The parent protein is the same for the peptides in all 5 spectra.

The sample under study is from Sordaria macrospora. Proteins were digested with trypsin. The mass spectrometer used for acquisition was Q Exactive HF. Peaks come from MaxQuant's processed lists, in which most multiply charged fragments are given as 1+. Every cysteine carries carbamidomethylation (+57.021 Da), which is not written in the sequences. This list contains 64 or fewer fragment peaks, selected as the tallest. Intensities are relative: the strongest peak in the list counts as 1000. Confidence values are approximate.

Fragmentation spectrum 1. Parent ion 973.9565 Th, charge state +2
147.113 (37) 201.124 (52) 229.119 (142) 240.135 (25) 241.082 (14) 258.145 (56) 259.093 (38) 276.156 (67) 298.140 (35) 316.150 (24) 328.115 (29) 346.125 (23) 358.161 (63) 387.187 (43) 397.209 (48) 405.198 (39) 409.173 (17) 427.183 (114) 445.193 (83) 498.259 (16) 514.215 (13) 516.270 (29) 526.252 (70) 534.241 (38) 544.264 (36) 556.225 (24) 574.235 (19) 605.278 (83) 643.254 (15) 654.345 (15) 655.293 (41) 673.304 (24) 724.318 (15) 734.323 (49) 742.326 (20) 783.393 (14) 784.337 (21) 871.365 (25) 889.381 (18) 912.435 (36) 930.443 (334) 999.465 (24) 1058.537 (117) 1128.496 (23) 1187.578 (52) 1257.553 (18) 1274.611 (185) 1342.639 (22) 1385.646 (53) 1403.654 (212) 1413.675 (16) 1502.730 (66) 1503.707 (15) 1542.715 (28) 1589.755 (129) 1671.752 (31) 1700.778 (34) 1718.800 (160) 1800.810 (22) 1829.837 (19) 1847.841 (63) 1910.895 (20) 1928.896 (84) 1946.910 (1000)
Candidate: VEESVESEKPVEAEEEK
How sure: 99%
Other possibilities: none
Peak assignments: 147.113 y1, 201.124 a2, 229.119 b2, 241.082 int(EE-H2O), 258.145 y2-H2O, 259.093 int(EE), 276.156 y2, 298.140 int(ESV-H2O), 316.150 int(ESV), 328.115 int(EES-H2O), 346.125 int(EES), 358.161 b3, 387.187 y3-H2O, 397.209 int(PVEA), 405.198 y3, 427.183 b4-H2O, 445.193 b4, 516.270 a5, 526.252 b5-H2O, 534.241 y4, 544.264 b5, 605.278 y5, 655.293 b6-H2O, 673.304 b6, 734.323 y6, 742.326 b7-H2O, 871.365 b8-H2O, 889.381 b8, 912.435 y8-H2O, 930.443 y8, 999.465 b9-H2O, 1058.537 y9, 1187.578 y10, 1274.611 y11, 1342.639 b12, 1385.646 y12-H2O, 1403.654 y12, 1413.675 b13, 1502.730 y13, 1542.715 b14, 1589.755 y14, 1671.752 b15, 1700.778 y15-H2O, 1718.800 y15, 1800.810 b16, 1829.837 y16-H2O, 1847.841 y16, 1946.910 precursor

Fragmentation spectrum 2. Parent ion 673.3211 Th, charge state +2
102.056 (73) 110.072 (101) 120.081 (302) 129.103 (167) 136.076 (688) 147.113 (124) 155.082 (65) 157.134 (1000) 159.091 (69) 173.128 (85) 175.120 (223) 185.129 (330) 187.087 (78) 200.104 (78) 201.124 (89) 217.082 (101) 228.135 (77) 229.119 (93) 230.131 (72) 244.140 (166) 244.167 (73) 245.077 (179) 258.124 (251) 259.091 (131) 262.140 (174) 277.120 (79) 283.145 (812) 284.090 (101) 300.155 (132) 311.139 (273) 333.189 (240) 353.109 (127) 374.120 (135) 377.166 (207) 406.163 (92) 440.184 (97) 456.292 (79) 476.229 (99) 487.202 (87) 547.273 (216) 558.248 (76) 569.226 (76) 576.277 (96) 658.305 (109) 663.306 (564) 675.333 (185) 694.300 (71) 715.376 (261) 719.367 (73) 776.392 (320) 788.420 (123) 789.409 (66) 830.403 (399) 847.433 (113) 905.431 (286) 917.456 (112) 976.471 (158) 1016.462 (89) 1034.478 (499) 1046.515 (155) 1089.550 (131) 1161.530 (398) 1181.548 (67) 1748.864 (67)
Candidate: AIDEEIQAVDDK
How sure: 90%
Other possibilities: none
Peak assignments: 102.056 Imm-E, 129.103 y1-H2O, 147.113 y1, 157.134 a2, 185.129 b2, 262.140 y2, 300.155 b3, 374.120 int(DEE), 377.166 y3, 476.229 y4, 487.202 int(IDEE), 547.273 y5, 558.248 b5, 658.305 y6-NH3, 675.333 y6, 788.420 y7, 917.456 y8, 1046.515 y9, 1161.530 y10, 1181.548 b11-H2O

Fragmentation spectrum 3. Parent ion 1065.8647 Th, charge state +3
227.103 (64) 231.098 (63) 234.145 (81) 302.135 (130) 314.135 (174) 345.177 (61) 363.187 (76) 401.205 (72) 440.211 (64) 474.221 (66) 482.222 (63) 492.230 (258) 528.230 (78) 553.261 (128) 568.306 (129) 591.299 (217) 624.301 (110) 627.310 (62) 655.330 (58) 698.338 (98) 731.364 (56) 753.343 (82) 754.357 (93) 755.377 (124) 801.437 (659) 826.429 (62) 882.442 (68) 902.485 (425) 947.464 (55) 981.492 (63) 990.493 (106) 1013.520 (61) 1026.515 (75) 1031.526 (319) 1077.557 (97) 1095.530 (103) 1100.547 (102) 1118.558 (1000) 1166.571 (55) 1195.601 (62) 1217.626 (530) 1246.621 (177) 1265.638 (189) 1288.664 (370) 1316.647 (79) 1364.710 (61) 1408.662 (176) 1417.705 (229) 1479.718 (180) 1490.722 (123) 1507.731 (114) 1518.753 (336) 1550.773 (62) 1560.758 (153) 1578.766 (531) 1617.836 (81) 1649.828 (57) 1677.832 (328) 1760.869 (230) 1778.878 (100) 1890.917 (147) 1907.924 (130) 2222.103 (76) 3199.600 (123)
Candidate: SPEPAAAEKPVSEDVAVTEAVSETPIVEESK
How sure: 99%
Other possibilities: none
Peak assignments: 227.103 int(PE), 231.098 int(TE), 234.145 y2, 302.135 int(TEA), 314.135 b3, 345.177 y3-H2O, 363.187 y3, 401.205 int(AVTE), 440.211 int(PAAAE), 474.221 y4-H2O, 482.222 b5, 492.230 y4, 528.230 int(PVSED), 553.261 b6, 568.306 int(PAAAEK), 591.299 y5, 624.301 b7, 655.330 int(PIVEES), 753.343 b8, 801.437 y7, 902.485 y8, 1013.520 y9-H2O, 1031.526 y9, 1077.557 b11, 1100.547 y10-H2O, 1118.558 y10, 1217.626 y11, 1288.664 y12, 1408.662 b14, 1417.705 y13, 1507.731 b15, 1518.753 y14, 1550.773 a16, 1560.758 b16-H2O, 1578.766 b16, 1617.836 y15, 1677.832 b17, 1760.869 b18-H2O, 1778.878 b18, 1907.924 b19

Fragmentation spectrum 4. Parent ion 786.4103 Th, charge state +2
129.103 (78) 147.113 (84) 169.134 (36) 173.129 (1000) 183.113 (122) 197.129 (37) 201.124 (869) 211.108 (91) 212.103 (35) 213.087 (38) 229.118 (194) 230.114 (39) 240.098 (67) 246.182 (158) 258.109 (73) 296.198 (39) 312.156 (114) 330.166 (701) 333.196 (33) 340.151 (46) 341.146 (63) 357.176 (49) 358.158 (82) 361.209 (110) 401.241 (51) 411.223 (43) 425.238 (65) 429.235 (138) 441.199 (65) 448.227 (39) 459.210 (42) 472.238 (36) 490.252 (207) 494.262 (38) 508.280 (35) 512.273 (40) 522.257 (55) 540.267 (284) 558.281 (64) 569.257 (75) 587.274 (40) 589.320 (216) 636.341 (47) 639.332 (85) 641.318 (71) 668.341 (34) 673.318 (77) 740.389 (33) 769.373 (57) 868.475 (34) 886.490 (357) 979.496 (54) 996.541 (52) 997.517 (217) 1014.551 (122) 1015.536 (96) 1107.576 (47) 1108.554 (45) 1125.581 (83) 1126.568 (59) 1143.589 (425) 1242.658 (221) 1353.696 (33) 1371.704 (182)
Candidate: TVEVEQTPVVEDVK
How sure: 99%
Other possibilities: none
Peak assignments: 129.103 y1-H2O, 147.113 y1, 169.134 int(PV-CO), 173.129 a2, 183.113 b2-H2O, 197.129 int(PV), 201.124 b2, 211.108 int(VE-H2O), 212.103 int(QT-H2O), 229.118 int(VE), 230.114 int(QT), 240.098 int(EQ-H2O), 246.182 y2, 258.109 int(EQ), 296.198 int(PVV), 312.156 b3-H2O, 330.166 b3, 357.176 int(VEQ), 361.209 y3, 401.241 a4, 411.223 b4-H2O, 425.238 int(PVVE), 429.235 b4, 472.238 y4-H2O, 490.252 y4, 540.267 b5-H2O, 558.281 b5, 589.320 y5, 639.332 int(PVVEDV), 769.373 b7-H2O, 868.475 y8-H2O, 886.490 y8, 996.541 y9-H2O, 997.517 y9-NH3, 1014.551 y9, 1125.581 y10-H2O, 1126.568 y10-NH3, 1143.589 y10, 1242.658 y11, 1353.696 y12-H2O, 1371.704 y12

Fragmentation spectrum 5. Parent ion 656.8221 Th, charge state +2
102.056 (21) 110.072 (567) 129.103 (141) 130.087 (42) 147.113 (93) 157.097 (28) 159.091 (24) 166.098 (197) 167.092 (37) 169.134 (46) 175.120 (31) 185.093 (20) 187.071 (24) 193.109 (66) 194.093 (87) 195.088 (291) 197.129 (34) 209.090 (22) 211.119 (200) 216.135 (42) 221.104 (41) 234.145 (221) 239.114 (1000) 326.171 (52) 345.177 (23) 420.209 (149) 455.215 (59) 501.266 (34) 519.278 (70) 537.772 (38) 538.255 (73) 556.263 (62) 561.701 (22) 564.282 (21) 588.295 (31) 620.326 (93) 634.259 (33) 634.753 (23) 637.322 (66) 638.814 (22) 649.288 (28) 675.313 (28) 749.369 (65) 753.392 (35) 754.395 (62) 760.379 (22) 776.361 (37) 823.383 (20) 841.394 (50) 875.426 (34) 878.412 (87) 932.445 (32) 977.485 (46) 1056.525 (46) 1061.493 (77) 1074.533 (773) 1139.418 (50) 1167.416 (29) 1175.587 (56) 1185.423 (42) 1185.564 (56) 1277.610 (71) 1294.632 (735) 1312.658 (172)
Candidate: HTPVEETVGESK
How sure: 99%
Other possibilities: none
Peak assignments: 102.056 Imm-E, 110.072 Imm-H, 129.103 y1-H2O, 130.087 y1-NH3, 147.113 y1, 157.097 int(VG), 169.134 int(PV-CO), 187.071 int(GE), 197.129 int(PV), 211.119 a2, 216.135 y2-H2O, 221.104 b2-H2O, 234.145 y2, 239.114 b2, 326.171 int(PVE), 345.177 y3-H2O, 420.209 y4, 455.215 int(PVEE), 501.266 y5-H2O, 519.278 y5, 537.772 y10^2, 556.263 int(PVEET), 564.282 b5, 588.295 y11^2, 620.326 y6, 675.313 b6-H2O, 749.369 y7, 776.361 b7-H2O, 875.426 b8-H2O, 878.412 y8, 932.445 b9-H2O, 977.485 y9, 1056.525 y10-H2O, 1061.493 b10-H2O, 1074.533 y10, 1175.587 y11

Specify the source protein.
Uncharacterized protein (SMACR_03978, A0A8S9A0S3).

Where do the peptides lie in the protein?
AIDEEIQAVDDK (386-397), VEESVESEKPVEAEEEK (518-534), SPEPAAAEKPVSEDVAVTEAVSETPIVEESK (543-573), TVEVEQTPVVEDVK (574-587), HTPVEETVGESK (870-881).

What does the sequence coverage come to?
Coverage 6% (86/1415 residues).